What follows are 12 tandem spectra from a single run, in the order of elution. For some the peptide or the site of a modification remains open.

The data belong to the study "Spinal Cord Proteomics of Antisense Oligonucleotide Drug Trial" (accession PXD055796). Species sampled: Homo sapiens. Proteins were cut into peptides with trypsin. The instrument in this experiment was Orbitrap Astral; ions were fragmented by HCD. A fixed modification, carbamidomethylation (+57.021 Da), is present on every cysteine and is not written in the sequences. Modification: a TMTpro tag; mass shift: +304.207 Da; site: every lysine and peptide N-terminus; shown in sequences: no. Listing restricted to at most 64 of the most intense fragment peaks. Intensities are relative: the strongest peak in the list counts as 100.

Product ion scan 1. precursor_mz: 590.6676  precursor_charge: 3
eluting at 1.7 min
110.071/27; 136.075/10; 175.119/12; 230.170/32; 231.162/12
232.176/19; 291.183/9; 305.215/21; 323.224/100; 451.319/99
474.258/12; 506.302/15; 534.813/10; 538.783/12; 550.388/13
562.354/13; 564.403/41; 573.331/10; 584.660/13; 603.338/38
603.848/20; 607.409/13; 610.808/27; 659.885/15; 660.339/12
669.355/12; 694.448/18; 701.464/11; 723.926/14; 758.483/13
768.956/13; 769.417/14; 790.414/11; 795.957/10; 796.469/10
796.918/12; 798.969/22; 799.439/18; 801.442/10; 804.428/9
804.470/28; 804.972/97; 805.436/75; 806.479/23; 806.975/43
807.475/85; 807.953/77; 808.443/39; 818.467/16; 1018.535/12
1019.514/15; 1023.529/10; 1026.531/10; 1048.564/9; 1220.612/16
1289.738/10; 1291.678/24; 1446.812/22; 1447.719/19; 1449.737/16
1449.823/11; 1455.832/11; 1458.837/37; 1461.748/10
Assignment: REVEEESGVK - 99%
Modified residues: only the fixed ones
Formula: C63[13C]14H130N16[15N]4O26
Theoretical neutral mass: 1768.9816 Da
Source protein: NAD-capped RNA hydrolase NUDT12 (NUDT12, Q9BQG2)
Protein's organism: Homo sapiens
Residues the ladder does not order: E2-E4
Assigned peaks: 451.319 y1, 610.808 b8 2+, 1291.678 y9-H2O, 305.215 intact tag, 694.448 y4, 1220.612 b8, 818.467 b4, 584.660 precursor-H2O 3+, 607.409 y3, 550.388 y2, 660.339 b9 2+, 538.783 b6 2+, 231.162 b1 2+, 474.258 b5 2+, 573.331 b2-NH3, 801.442 b4-NH3

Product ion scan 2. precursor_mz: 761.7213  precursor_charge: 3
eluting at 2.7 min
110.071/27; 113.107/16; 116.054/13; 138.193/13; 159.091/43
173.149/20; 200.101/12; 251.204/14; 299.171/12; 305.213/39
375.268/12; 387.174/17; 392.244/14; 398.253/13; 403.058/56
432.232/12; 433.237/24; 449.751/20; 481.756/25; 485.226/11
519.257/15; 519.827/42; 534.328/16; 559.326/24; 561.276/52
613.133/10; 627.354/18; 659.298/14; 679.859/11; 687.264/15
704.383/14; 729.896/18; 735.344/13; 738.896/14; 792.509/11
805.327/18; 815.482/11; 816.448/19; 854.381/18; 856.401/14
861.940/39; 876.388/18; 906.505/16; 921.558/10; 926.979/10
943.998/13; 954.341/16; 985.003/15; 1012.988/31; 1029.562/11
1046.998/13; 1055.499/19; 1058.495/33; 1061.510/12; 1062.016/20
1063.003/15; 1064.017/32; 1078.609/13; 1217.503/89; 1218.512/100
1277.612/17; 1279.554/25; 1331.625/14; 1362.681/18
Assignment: SQNKPEDEADEWAR - 90%
Modified residues: only the fixed ones
Formula: C85[13C]14H153N23[15N]4O34
Theoretical neutral mass: 2282.1424 Da
Source protein: LIM domain-binding protein 3 (LDB3, O75112)
Protein's organism: Homo sapiens
Residues the ladder does not order: Q2-K4, P5-D7, E8-D10, W12-R14
Assigned peaks: 1218.512 y10 iso1, 1217.503 y10, 561.276 y4, 159.091 Imm-W, 861.940 b10 2+, 305.213 intact tag, 876.388 y7, 392.244 b1, 704.383 b7 2+, 432.232 y3

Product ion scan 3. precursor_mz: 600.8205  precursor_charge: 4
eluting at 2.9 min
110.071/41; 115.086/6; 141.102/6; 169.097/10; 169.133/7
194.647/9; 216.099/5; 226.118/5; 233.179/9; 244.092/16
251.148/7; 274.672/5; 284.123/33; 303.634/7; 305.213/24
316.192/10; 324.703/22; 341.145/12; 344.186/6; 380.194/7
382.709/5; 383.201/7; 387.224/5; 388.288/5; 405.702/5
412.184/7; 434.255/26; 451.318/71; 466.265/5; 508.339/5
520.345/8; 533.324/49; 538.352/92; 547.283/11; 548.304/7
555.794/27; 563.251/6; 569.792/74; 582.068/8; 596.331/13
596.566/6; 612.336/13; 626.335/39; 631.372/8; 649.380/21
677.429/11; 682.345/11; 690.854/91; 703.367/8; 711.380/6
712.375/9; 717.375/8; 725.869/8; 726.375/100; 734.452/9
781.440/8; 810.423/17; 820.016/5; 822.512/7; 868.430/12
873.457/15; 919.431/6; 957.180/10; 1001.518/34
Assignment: EVPQDQHLEAPADQSK - 99%
Modified residues: only the fixed ones
Formula: C91[13C]14H168N24[15N]4O35
Theoretical neutral mass: 2399.2578 Da
Source protein: Small ribosomal subunit protein mS23 (MRPS23, Q9Y3D9)
Protein's organism: Homo sapiens
Residues the ladder does not order: P3-D5, P11-A12, D13-Q14
Assigned peaks: 726.375 b10 2+, 538.352 y2, 690.854 b9 2+, 569.792 b7 2+, 451.318 y1, 533.324 b2, 110.071 Imm-H, 626.335 b8 2+, 1001.518 b6, 284.123 internal PAD, 434.255 b1, 305.213 intact tag, 324.703 y3-H2O 2+, 649.380 y3-NH3, 810.423 b12 2+, 244.092 internal QD, 873.457 b5, 341.145 internal PQD, 682.345 b9-NH3 2+, 169.097 internal AP, 781.440 y4, 520.345 y2-H2O, 717.375 b10-H2O 2+, 412.184 internal PADQ, 380.194 internal HLE, 251.148 internal HL, 596.566 precursor-NH3 4+, 141.102 internal AP-CO, 226.118 internal PQ, 382.709 y4-NH3 2+, 466.265 y6-H2O 2+, 216.099 internal QS

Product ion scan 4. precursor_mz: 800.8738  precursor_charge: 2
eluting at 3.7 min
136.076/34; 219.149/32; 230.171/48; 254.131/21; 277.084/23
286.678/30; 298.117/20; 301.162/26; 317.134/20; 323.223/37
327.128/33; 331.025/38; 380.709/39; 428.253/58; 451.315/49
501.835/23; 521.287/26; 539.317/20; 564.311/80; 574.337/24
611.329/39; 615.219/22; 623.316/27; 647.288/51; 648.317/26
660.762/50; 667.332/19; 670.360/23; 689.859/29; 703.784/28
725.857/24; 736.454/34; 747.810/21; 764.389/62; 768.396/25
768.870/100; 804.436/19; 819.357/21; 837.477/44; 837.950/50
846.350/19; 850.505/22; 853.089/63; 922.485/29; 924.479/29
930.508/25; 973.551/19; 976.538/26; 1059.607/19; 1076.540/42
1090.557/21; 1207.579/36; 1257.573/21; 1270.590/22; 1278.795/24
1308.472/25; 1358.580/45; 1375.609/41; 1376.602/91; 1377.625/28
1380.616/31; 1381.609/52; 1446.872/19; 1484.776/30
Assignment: MQAEWEEM[Oxidation]AR - 60%
Assigned peaks: 768.870 precursor-CH4SO 2+, 564.311 b2, 764.389 b4, 819.357 y6-H2O, 317.134 y5-H2O 2+

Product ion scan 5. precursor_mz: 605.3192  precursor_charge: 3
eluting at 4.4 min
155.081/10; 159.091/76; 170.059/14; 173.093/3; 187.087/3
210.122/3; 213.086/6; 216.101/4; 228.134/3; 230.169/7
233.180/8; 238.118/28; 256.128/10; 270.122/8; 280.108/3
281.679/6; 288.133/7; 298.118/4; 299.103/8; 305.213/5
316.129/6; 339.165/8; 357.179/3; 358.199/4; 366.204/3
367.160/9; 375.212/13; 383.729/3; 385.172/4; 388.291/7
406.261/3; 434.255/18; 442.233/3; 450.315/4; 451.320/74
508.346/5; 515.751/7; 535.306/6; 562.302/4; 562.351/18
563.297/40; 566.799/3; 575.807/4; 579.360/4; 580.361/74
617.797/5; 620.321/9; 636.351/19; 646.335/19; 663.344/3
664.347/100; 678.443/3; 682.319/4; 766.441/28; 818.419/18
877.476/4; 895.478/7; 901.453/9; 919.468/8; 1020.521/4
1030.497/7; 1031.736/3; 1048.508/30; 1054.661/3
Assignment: EETPGTEWEK - 99%
Modified residues: only the fixed ones
Formula: C68[13C]14H126N14[15N]4O27
Theoretical neutral mass: 1812.9391 Da
Source protein: Clathrin light chain B (CLTB, P09497)
Protein's organism: Homo sapiens
Residues the ladder does not order: P4-G5
Assigned peaks: 664.347 b3, 159.091 Imm-W, 451.320 y1, 580.361 y2, 563.297 b2, 1048.508 b7, 238.118 internal TPG-H2O, 766.441 y3, 646.335 b3-H2O, 636.351 a3, 562.351 y2-H2O, 434.255 b1, 818.419 b5, 375.212 y3-NH3 2+, 155.081 internal PG, 256.128 internal TPG, 901.453 b6-H2O, 919.468 b6, 288.133 internal EW-CO, 1030.497 b7-H2O, 895.478 y4, 535.306 a2, 281.679 y2-H2O 2+, 316.129 internal EW, 305.213 intact tag, 385.172 internal ETPG, 575.807 y7 2+, 1020.521 a7, 298.118 internal EW-H2O, 877.476 y4-H2O, 383.729 y3 2+, 566.799 y7-H2O 2+, 357.179 internal TPGT, 406.261 a1

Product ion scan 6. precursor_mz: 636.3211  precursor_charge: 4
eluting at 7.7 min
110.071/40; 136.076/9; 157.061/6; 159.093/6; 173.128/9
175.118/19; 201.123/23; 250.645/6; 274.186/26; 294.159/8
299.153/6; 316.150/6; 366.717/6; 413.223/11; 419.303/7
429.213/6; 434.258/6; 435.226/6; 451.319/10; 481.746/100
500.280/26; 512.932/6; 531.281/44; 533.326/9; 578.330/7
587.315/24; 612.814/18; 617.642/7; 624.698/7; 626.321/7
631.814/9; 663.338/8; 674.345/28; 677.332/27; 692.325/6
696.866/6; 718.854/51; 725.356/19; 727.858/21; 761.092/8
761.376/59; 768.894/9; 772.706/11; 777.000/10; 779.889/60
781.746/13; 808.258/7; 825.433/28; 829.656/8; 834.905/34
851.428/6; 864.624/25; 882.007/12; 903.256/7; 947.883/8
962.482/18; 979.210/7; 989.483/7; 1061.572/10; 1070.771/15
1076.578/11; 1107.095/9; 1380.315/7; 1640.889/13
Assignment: EVYEHVYETVDISSSPEVR - 99%
Modified residues: only the fixed ones
Formula: C106[13C]7H173N25[15N]2O39
Theoretical neutral mass: 2541.2560 Da
Source protein: Protein lin-7 homolog C (LIN7C, Q9NUP9)
Protein's organism: Homo sapiens
Residues the ladder does not order: Y3-E4, P16-E17
Assigned peaks: 481.746 b5 2+, 761.376 y7, 718.854 b9-H2O 2+, 531.281 b6 2+, 110.071 Imm-H, 834.905 b11 2+, 674.345 y6, 825.433 b4, 677.332 b8 2+, 500.280 y4, 274.186 y2, 587.315 y5, 201.123 internal TV, 727.858 b9 2+, 175.118 y1, 612.814 b7 2+, 962.482 b5, 1061.572 b6, 631.814 precursor-H2O 4+, 173.128 internal TV-CO, 136.076 Imm-Y, 533.326 b2, 294.159 y5 2+, 989.483 y9, 434.258 b1, 316.150 internal TVD, 250.645 y4 2+

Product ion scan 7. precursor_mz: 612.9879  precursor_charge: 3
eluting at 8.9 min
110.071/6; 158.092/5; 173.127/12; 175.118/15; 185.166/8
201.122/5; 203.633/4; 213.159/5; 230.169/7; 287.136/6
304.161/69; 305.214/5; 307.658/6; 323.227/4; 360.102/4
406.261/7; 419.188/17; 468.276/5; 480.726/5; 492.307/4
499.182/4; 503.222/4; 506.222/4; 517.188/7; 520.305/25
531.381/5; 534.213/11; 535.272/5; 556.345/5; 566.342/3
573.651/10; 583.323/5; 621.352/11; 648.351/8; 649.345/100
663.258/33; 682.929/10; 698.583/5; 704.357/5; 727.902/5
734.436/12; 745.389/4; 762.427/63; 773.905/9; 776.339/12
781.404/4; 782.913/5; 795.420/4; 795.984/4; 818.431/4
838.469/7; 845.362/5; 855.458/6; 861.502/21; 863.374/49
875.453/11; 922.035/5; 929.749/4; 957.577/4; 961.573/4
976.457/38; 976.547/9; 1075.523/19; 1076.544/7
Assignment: TNELVLSLEDDER - 99%
Modified residues: only the fixed ones
Formula: C71[13C]7H130N18[15N]2O30
Theoretical neutral mass: 1835.9437 Da
Source protein: UPF0538 protein C2orf76 (C2orf76, Q3KRA6)
Protein's organism: Homo sapiens
Residues the ladder does not order: none
Assigned peaks: 649.345 b3, 304.161 y2, 762.427 b4, 863.374 y7, 976.457 y8, 663.258 y5, 520.305 b2, 861.502 b5, 1075.523 y9, 419.188 y3, 175.118 y1, 734.436 a4, 776.339 y6, 173.127 internal LS-CO, 534.213 y4, 621.352 a3, 185.166 internal LV-CO, 517.188 y4-NH3, 406.261 b1, 287.136 y2-NH3, 213.159 internal LV, 158.092 y1-NH3, 845.362 y7-H2O, 201.122 internal LS, 305.214 intact tag, 492.307 a2, 360.102 internal EDD

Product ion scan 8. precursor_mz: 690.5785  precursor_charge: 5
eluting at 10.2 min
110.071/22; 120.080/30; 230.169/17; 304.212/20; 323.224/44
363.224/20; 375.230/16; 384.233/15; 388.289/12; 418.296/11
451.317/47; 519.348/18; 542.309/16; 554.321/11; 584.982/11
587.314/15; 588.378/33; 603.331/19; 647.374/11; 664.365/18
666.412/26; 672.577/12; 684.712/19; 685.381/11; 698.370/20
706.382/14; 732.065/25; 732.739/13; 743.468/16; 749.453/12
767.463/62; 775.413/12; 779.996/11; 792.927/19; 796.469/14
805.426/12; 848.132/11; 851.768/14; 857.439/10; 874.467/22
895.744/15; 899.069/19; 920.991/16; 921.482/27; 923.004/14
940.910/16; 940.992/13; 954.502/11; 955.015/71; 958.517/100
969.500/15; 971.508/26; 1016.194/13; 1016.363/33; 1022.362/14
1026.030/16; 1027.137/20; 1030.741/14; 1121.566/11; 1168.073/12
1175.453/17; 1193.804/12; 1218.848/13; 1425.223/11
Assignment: LTFTIGTSMTTGRPNVITWNDIHHK - 90%
Modified residues: only the fixed ones
Formula: C142[13C]14H248N38[15N]4O43S
Theoretical neutral mass: 3447.8582 Da
Source protein: Probable E3 ubiquitin-protein ligase DTX3 (DTX3, Q8N9I9)
Protein's organism: Homo sapiens
Residues the ladder does not order: I5-S8, M9-T11, G12-I22
Assigned peaks: 958.517 y13-H2O 2+, 767.463 b4, 451.317 y1, 588.378 y2, 120.080 Imm-F, 666.412 b3, 110.071 Imm-H, 363.224 y3 2+, 519.348 b2, 664.365 y14 3+, 775.413 y17 3+, 749.453 b4-H2O, 418.296 b1, 954.502 b23 3+

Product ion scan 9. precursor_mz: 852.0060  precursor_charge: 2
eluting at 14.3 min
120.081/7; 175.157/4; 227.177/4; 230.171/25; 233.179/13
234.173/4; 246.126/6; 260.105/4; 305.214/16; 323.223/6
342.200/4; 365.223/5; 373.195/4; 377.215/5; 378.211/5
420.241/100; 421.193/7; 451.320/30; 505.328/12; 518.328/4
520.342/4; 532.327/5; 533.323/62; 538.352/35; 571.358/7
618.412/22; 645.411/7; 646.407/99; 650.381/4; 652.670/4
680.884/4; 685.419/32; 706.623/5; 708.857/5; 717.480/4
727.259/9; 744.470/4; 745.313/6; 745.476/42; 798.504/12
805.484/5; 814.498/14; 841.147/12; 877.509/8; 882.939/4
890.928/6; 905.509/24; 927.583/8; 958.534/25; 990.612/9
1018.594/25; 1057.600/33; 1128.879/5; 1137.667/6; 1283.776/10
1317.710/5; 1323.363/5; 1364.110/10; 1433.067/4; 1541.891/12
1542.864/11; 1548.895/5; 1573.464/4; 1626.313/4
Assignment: DLIVCLFSK - 99%
Modified residues: only the fixed ones
Formula: C66[13C]14H133N13[15N]4O20S
Theoretical neutral mass: 1701.9985 Da
Source protein: Unconventional myosin-Id (MYO1D, O94832)
Protein's organism: Homo sapiens
Residues the ladder does not order: none
Assigned peaks: 420.241 b1, 646.407 b3, 533.323 b2, 745.476 b4, 538.352 y2, 1057.600 y6, 685.419 y3, 451.320 y1, 958.534 y5, 1018.594 b6, 905.509 b5, 618.412 a3, 305.214 intact tag, 505.328 a2, 798.504 y4, 1283.776 y8, 877.509 a5, 120.081 Imm-F, 421.193 internal CLF, 520.342 y2-H2O, 260.105 internal VC, 717.480 a4, 227.177 internal LI

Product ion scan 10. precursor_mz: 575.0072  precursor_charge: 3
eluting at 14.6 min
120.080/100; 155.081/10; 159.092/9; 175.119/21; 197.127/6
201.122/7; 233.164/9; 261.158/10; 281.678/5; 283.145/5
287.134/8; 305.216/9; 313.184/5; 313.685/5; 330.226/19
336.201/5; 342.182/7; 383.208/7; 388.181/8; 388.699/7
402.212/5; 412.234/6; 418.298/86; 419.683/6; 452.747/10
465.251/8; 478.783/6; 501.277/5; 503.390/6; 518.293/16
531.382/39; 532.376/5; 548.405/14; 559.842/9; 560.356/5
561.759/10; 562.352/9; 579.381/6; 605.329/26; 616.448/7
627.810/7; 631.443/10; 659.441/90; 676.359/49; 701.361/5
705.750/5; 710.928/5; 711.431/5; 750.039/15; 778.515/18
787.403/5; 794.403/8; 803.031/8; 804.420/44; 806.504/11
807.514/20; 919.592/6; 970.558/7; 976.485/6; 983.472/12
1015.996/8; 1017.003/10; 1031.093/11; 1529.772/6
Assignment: LIQFLQASITER - 99%
Modified residues: only the fixed ones
Formula: C72[13C]7H132N18[15N]2O22
Theoretical neutral mass: 1722.0001 Da
Source protein: PI-PLC X domain-containing protein 3 (PLCXD3, Q63HM9)
Protein's organism: Homo sapiens
Residues the ladder does not order: I9-E11
Assigned peaks: 120.080 Imm-F, 659.441 b3, 418.298 b1, 676.359 y6, 804.420 y7, 531.382 b2, 605.329 y5, 175.119 y1, 778.515 a4, 518.293 y4, 806.504 b4, 261.158 internal FL, 631.443 a3, 305.216 intact tag, 233.164 internal FL-CO, 287.134 y2-NH3, 388.181 y3-NH3, 201.122 internal SI, 919.592 b5, 503.390 a2

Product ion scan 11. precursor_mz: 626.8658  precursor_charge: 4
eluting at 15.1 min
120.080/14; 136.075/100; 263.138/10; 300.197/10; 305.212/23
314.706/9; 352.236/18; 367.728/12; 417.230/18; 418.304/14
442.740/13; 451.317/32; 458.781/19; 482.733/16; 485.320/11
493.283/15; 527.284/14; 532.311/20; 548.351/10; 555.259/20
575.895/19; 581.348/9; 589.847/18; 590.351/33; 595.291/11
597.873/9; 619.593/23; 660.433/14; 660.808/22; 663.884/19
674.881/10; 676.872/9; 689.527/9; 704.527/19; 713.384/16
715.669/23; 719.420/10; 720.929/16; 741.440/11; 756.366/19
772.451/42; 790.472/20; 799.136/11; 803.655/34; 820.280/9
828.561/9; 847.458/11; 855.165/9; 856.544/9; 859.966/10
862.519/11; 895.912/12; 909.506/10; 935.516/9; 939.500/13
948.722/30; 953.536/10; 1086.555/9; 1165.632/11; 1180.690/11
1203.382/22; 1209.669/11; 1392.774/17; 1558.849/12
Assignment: LGDLSYLIYVFPDRPK - 90%
Modified residues: only the fixed ones
Formula: C107[13C]14H188N22[15N]4O30
Theoretical neutral mass: 2503.4336 Da
Source protein: Signal transducer and activator of transcription 5A (STAT5A, P42229)
Protein's organism: Homo sapiens
Residues the ladder does not order: G2-D3, L4-S5, L7-V10, P12-P15
Assigned peaks: 136.075 Imm-Y, 772.451 b5-H2O, 590.351 b3, 451.317 y1, 532.311 y6 2+, 790.472 b5, 458.781 y5 2+, 418.304 b1, 120.080 Imm-F, 953.536 b6, 935.516 b6-H2O

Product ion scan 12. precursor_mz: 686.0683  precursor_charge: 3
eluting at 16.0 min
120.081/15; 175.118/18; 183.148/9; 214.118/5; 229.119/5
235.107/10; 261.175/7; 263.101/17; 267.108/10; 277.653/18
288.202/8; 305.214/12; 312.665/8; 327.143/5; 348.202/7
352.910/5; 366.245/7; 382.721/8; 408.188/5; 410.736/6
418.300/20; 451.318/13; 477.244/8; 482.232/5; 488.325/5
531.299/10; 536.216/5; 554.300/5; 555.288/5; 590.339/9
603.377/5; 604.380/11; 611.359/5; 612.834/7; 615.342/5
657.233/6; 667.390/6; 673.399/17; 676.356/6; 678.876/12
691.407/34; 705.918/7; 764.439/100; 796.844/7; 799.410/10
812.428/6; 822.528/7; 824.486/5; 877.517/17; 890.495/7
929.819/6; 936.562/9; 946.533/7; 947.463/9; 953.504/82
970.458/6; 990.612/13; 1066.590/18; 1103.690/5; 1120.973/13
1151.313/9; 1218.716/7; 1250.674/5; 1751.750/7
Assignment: IWSFDLLLPLHELR - 99%
Modified residues: only the fixed ones
Formula: C93[13C]7H155N21[15N]2O23
Theoretical neutral mass: 2055.1842 Da
Source protein: Apoptotic protease-activating factor 1 (APAF1, O14727)
Protein's organism: Homo sapiens
Residues the ladder does not order: H11-E12
Assigned peaks: 764.439 y6, 953.504 b5, 691.407 b3, 418.300 b1, 277.653 y4 2+, 1066.590 b6, 175.118 y1, 673.399 b3-H2O, 877.517 y7, 263.101 internal FD, 120.081 Imm-F, 990.612 y8, 305.214 intact tag, 604.380 b2, 267.108 internal HE, 235.107 internal SF, 288.202 y2, 382.721 y6 2+, 477.244 internal PLHE, 1218.716 y10, 348.202 internal PLH, 667.390 y5, 554.300 y4, 229.119 internal DL, 1103.690 y9